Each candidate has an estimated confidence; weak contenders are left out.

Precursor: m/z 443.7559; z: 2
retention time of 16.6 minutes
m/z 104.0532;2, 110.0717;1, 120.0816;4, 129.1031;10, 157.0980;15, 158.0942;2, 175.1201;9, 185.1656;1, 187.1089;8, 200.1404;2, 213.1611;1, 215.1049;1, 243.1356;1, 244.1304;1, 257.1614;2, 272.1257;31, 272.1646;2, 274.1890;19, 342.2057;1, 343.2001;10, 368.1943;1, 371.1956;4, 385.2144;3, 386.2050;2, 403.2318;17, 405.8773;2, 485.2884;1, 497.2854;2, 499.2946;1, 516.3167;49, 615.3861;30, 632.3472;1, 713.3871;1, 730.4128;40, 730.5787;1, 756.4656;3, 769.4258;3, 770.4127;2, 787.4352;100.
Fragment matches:
- 129.10: a(2)
- 157.10: b(2)
- 158.09: y(1)-NH3
- 175.12: y(1)
- 185.17: int. VI-CO
- 187.11: int. DV-CO
- 213.16: int. VI
- 215.10: int. DV
- 243.14: int. IE
- 244.13: a(3)
- 257.16: y(2)-NH3
- 272.13: b(3)
- 274.19: y(2)
- 342.21: int. VIE
- 343.20: a(4)
- 371.20: b(4)
- 386.21: y(3)-NH3
- 403.23: y(3)
- 499.29: y(4)-NH3
- 516.32: y(4)
- 615.39: y(5)
- 713.39: y(6)-NH3
- 730.41: y(6)
- 769.43: y(7)-H2O
- 770.41: y(7)-NH3
- 787.44: y(7)
Candidate peptides:
1) VGDVIEVR	0.99
PTMs: none | Calculated mass: 885.4920 Da | Explained intensity: 93% | Bonds covered: 7 of 7 | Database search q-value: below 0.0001 | Observed mass: 885.497 Da | Order taken from the database: none

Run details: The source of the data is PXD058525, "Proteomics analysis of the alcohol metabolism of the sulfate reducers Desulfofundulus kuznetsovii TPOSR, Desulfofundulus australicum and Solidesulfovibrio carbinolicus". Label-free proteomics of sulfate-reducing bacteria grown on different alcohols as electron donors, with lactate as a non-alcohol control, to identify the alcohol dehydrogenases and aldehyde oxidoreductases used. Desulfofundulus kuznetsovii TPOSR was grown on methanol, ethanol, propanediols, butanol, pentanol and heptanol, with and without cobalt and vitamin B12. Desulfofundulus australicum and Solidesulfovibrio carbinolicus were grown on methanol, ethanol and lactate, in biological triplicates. Experimental condition: material: cells; genotype: wild type; treatment: electron donor: ethanol; dose: 20 mM; medium: sulfate basal medium with cobalt and vitamin B12; time: mid-exponential phase. The digesting enzyme was trypsin. Spectra were acquired by HCD fragmentation; the instrument was Orbitrap Exploris 480.